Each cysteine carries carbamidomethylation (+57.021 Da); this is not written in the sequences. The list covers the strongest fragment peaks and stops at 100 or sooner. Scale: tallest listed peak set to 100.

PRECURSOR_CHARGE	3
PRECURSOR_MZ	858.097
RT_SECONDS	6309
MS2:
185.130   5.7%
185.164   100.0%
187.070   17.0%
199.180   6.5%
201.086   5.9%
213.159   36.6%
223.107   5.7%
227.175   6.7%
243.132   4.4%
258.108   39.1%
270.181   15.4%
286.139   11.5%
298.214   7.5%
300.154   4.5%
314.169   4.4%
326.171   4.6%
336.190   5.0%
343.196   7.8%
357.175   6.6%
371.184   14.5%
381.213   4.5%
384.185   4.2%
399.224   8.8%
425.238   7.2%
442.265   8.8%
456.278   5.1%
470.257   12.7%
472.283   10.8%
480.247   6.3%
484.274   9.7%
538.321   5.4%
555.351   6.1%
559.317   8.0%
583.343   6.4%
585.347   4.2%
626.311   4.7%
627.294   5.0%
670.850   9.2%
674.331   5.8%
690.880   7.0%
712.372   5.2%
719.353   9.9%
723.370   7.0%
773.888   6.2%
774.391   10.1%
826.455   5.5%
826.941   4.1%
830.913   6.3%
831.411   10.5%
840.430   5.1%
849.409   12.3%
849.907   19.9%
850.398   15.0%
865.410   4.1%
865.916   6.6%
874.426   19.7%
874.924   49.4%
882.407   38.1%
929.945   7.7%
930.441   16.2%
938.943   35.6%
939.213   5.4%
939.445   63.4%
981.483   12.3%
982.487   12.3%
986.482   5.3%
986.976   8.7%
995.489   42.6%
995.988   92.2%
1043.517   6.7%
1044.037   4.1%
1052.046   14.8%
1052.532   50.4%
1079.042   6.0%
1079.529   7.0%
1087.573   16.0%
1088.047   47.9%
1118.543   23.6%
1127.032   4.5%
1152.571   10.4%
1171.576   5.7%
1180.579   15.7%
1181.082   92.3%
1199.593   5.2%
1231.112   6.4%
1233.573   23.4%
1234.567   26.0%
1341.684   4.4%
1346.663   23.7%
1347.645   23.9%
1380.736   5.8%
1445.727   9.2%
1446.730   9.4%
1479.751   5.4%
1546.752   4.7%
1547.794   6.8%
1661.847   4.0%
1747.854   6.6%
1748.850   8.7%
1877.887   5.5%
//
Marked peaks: 472.283 = y4; 559.317 = y5; 719.353 = y6; 882.407 = y7; 981.483 = y8; 1118.543 = y9; 1233.573 = y10; 1346.663 = y11; 1445.727 = y12; 723.370 = y12(2+); 1546.752 = y13; 773.888 = y13(2+); 830.913 = y14(2+); 1747.854 = y15; 874.426 = y15(2+); 938.943 = y16(2+); 995.489 = y17(2+); 1052.046 = y18(2+); 1180.579 = y21(2+); 213.159 = b2; 270.181 = b3; 399.224 = b4; 470.257 = b5; 583.343 = b6; 1199.593 = b22(2+); 865.410 = y15-H2O(2+); 865.916 = y15-NH3(2+); 929.945 = y16-H2O(2+); 930.441 = y16-NH3(2+); 986.482 = y17-H2O(2+); 986.976 = y17-NH3(2+); 1043.517 = y18-NH3(2+); 1079.042 = y19-NH3(2+); 1171.576 = y21-H2O(2+); 381.213 = b4-H2O; 185.164 = a2; 442.265 = a5; 555.351 = a6; 258.108 = internal GEA; 286.139 = internal VGE; 298.214 = internal ALL; 314.169 = internal EAL; 357.175 = internal VGEA; 774.391 = y13(2+) iso1; 831.411 = y14(2+) iso1; 939.445 = y16(2+) iso1; 982.487 = y8 iso1; 995.988 = y17(2+) iso1; 1234.567 = y10 iso1; 1446.730 = y12 iso1; 1748.850 = y15 iso1
Candidate sequences: {"LVGEALLESNTVIDHVYCSPSLR": "fairly confident, 90%"}
Elemental formula: C112H182N30O37S; Calculated monoisotopic mass: 2571.3003 Da; Bond coverage: 19 of 22; Precursor neutral mass: 2571.269 Da

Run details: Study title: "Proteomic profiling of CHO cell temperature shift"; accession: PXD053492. Organism: Cricetulus griseus. Cells were lysed in RIPA buffer with sonication, then digested with trypsin by semi-automated SP3. Peptides were separated by nano C18 reversed-phase LC with a 150 min gradient and analysed by Orbitrap DDA (top 20 HCD) in positive mode. Experimental condition: strain: CHO-K1 (monoclonal antibody producing); material: cells; medium: SFM-II; treatment: 37 °C (no shift). enzyme=trypsin. Instrument: Orbitrap Eclipse, HCD.